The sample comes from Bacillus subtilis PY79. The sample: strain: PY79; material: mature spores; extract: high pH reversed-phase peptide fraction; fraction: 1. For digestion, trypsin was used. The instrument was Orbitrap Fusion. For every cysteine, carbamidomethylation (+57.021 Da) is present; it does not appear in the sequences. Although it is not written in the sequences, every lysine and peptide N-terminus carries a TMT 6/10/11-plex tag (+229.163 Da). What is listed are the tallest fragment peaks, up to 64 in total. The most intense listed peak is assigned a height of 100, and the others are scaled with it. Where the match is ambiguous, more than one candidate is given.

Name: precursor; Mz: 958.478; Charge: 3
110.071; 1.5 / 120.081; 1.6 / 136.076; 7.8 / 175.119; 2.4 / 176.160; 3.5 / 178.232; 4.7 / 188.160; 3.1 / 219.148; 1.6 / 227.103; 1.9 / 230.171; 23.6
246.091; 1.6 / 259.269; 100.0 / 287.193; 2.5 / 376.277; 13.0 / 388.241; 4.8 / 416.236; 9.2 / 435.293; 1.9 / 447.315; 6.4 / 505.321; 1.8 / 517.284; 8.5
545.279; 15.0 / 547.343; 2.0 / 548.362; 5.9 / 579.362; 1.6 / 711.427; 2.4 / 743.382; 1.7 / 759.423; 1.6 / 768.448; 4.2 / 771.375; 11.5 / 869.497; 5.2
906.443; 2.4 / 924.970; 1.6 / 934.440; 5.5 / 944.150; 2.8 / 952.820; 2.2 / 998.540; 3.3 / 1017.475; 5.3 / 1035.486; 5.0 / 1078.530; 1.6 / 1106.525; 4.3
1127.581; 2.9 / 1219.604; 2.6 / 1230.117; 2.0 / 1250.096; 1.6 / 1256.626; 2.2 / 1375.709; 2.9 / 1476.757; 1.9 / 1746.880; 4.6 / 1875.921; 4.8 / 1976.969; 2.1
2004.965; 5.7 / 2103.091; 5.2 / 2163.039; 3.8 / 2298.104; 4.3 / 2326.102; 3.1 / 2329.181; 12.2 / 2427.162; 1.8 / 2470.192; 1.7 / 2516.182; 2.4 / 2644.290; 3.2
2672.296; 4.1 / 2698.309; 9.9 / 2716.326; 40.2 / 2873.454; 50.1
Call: GEEPEYTALRELEEETGYTAK 90%
Mods: only the fixed ones | Chemical formula: C120[13C]8H199N27[15N]2O45 | Monoisotopic mass: 2872.4384 Da | Explained intensity: 56% | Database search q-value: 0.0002 | Precursor neutral mass: 2872.412 Da | Order taken from the database: P4-E5, E11-L12
Marked peaks: 2873.454 [prec]; 230.171 [cleaved tag]; 545.279 [b3]; 376.277 [y1]; 2329.181 [y18]; 771.375 [b5]; 416.236 [b2]; 517.284 [a3]; 136.076 [imm(Y)]; 447.315 [y2]; 548.362 [y3]; 2004.965 [b15]; 934.440 [b6]; 1017.475 [b7-H2O]; 869.497 [y6]; 2103.091 [y16]; 1035.486 [b7]; 1875.921 [b14]; 388.241 [a2]; 1746.880 [b13]; 1106.525 [b8]; 2298.104 [a18]; 768.448 [y5]; 2163.039 [b17]; 998.540 [y7]; 2326.102 [b18]; 1127.581 [y8]; 1375.709 [b10]; 1219.604 [b9]; 287.193 [b1]; 906.443 [a6]; 711.427 [y4]; 952.820 [prec-NH3 3+]; 1256.626 [y9]; 1976.969 [a15]; 2427.162 [b19]; 743.382 [a5]; 1078.530 [a8]